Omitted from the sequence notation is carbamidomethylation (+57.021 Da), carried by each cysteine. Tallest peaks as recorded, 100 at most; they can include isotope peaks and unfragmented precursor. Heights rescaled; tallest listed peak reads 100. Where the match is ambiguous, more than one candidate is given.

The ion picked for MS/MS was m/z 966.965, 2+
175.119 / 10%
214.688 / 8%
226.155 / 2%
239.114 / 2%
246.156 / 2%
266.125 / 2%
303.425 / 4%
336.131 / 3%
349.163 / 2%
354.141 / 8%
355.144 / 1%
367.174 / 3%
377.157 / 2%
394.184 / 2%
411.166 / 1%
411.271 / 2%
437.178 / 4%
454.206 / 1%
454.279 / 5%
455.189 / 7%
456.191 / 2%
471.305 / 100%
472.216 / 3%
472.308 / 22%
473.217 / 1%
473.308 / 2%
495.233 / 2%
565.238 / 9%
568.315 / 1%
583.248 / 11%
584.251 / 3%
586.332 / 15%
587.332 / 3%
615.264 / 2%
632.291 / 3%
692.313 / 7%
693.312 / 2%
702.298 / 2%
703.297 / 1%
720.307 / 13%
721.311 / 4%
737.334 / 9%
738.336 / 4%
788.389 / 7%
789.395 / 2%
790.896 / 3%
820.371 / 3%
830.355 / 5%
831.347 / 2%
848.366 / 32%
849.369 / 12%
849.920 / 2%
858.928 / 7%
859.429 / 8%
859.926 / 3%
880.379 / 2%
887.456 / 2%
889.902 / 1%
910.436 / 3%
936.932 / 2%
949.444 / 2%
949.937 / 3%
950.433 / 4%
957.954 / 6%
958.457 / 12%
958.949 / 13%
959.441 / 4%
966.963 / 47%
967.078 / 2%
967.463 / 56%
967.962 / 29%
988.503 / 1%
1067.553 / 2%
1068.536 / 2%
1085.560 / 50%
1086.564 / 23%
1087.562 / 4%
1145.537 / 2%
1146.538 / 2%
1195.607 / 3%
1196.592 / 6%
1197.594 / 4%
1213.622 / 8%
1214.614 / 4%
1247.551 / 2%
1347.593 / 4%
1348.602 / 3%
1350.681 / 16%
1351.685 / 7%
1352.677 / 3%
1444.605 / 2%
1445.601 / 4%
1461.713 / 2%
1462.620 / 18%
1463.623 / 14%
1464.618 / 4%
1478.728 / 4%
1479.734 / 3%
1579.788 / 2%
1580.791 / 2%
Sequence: SEHTQHQPTVSDDPKAR (confident, 99%)
Modifications: none
Elemental formula: C79H125N27O30
Theoretical neutral mass: 1931.9086 Da
Share of listed intensity explained: 89%
Bond coverage: 13 of 16
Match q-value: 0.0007
Protein: DUF3386 family protein (NITINOP_3026, A0A0S4KXS5)
Protein's organism: Candidatus Nitrospira
Residues the ladder does not order: S1-E2, S11-D12, P14-K15
Fragment ions:
175.119	y1
226.155	PK internal
239.114	HT internal
246.156	y2
266.125	QH internal
336.131	b3-H2O
349.163	HTQ-H2O internal
354.141	b3
355.144	b3 13C
367.174	HTQ internal
394.184	QHQ internal
437.178	b4-H2O
454.279	y4-NH3
455.189	b4
456.191	b4 13C
471.305	y4
472.308	y4 13C
473.308	y4 13C2
495.233	TQHQ internal
565.238	b5-H2O
568.315	y5-H2O
583.248	b5
584.251	b5 13C
586.332	y5
587.332	y5 13C
615.264	PTVSDD internal
692.313	a6
693.312	a6 13C
702.298	b6-H2O
703.297	b6-H2O 13C
720.307	b6
721.311	b6 13C
788.389	y7
789.395	y7 13C
820.371	a7
830.355	b7-H2O
831.347	b7-NH3
848.366	b7
849.369	b7 13C
849.920	y15-H2O++
858.928	y15++
859.429	y15++ 13C
859.926	y15++ 13C2
887.456	y8
957.954	precursor-H2O++
958.457	precursor-NH3++
966.963	precursor++
967.463	precursor++ 13C
967.962	precursor++ 13C2
988.503	y9
1067.553	y10-H2O
1068.536	y10-NH3
1085.560	y10
1086.564	y10 13C
1087.562	y10 13C2
1145.537	b10
1146.538	b10 13C
1195.607	y11-H2O
1196.592	y11-NH3
1197.594	y11-NH3 13C
1213.622	y11
1347.593	b12
1348.602	b12 13C
1350.681	y12
1351.685	y12 13C
1352.677	y12 13C2
1444.605	b13-H2O
1445.601	b13-NH3
1461.713	y13-NH3
1462.620	b13
1463.623	b13 13C
1464.618	b13 13C2
1478.728	y13
1479.734	y13 13C
1579.788	y14
1580.791	y14 13C

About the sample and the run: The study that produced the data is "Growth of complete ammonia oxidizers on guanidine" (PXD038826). organism=Candidatus Nitrospira inopinata. The proteins underwent trypsin digestion. The measurements used Q Exactive HF as the mass spectrometer and HCD for fragmentation.